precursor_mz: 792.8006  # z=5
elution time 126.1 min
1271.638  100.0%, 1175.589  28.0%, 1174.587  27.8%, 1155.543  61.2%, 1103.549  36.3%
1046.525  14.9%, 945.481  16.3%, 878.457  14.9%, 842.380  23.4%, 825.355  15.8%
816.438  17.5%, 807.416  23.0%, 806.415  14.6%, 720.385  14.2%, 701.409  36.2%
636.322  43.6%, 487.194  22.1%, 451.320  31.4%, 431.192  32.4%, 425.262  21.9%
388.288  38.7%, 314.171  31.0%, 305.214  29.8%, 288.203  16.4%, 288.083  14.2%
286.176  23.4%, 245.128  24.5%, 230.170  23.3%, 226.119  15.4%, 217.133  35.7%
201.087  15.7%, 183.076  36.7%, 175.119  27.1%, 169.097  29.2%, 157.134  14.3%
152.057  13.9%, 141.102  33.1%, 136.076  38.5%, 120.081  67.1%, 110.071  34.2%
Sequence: (ac)-SAIQNLHSFDPFADASK(tmtpro)GDDLLPAGTEDYIHIR (prob. 0.90)
Theoretical neutral mass: 3958.9662 Da
Share of listed intensity explained: 83%
Bond coverage: 14 of 32
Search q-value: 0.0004
From protein: Eukaryotic translation initiation factor 1 (EIF1, P41567)
Residues: 2-34
Order not fixed by the main ion series: S1-A2, Q4-H7, S8-D10, P11-L22, Y29-I30
Annotation: 110.071 immonium H | 120.081 immonium F | 136.076 immonium Y | 141.102 internal PA-CO | 169.097 internal PA | 175.119 y(1)+ | 183.076 b(2)-H2O+ | 201.087 b(2)+ | 217.133 internal PF-CO | 226.119 internal PAG | 245.128 internal PF | 286.176 a(3)+ | 288.083 internal GDD | 288.203 y(2)+ | 305.214 intact tag | 314.171 b(3)+ | 425.262 y(3)+ | 431.192 internal DPFA | 487.194 internal HSFD | 636.322 y(11)++ | 701.409 y(5)+ | 720.385 internal K(tmtpro)GDD | 806.415 b(7)+ | 816.438 y(6)+ | 945.481 y(7)+ | 1046.525 y(8)+ | 1103.549 y(9)+ | 1155.543 b(10)+ | 1174.587 y(10)+ | 1175.589 y(10)+ isotope | 1271.638 y(11)+

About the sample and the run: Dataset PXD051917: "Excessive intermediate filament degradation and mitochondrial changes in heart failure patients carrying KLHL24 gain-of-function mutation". The biological material was derived from Homo sapiens. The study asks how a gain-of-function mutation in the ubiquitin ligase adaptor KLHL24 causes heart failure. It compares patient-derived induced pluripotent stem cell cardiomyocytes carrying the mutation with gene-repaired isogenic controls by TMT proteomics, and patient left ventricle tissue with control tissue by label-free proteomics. The digest was prepared with trypsin. Instrument: Orbitrap Exploris 480; fragmentation: HCD.